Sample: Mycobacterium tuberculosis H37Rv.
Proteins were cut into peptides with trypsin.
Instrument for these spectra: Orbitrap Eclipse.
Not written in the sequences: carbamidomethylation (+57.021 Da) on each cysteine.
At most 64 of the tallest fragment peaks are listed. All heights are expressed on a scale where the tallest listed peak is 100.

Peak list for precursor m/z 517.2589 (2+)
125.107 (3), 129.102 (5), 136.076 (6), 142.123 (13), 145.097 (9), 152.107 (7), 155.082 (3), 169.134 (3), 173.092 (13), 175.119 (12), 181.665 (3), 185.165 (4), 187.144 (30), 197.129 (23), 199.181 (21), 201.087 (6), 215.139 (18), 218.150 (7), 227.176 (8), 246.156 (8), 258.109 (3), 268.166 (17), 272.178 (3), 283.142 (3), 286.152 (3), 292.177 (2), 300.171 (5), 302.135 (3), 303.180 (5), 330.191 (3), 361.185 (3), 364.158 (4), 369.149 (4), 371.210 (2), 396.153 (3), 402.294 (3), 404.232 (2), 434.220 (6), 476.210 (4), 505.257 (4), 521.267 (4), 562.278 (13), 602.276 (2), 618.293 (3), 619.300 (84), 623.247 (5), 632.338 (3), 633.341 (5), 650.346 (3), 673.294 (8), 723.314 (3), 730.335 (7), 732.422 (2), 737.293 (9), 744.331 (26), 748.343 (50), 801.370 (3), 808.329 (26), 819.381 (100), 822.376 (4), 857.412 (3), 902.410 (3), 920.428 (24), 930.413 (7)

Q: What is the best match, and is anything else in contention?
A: LTAEGGAMQR (confidence 0.99)

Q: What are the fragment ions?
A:
| m/z | ion |
|---|---|
| 819.381 | y8 |
| 619.300 | y6 |
| 748.343 | y7 |
| 187.144 | a2 |
| 920.428 | y9 |
| 197.129 | b2-H2O |
| 215.139 | b2 |
| 268.166 | b3-H2O |
| 173.092 | internal TA |
| 562.278 | y5 |
| 175.119 | y1 |
| 145.097 | internal TA-CO |
| 730.335 | y7-H2O |
| 201.087 | internal AE |
| 434.220 | y3 |
| 303.180 | y2 |
| 505.257 | y4 |
| 801.370 | y8-H2O |
| 902.410 | y9-H2O |
| 258.109 | internal AEG |
| 302.135 | internal TAE |
| 155.082 | internal TA-H2O |
| 286.152 | y2-NH3 |
| 602.276 | y6-NH3 |
Likely co-fragmented peptide: LLANM(+15.99)DDAR (2+, m/z 517.75): b2 227.176, y2 246.156, y3 361.185, y4 476.210, y5 623.247, y6 737.293, y7 808.329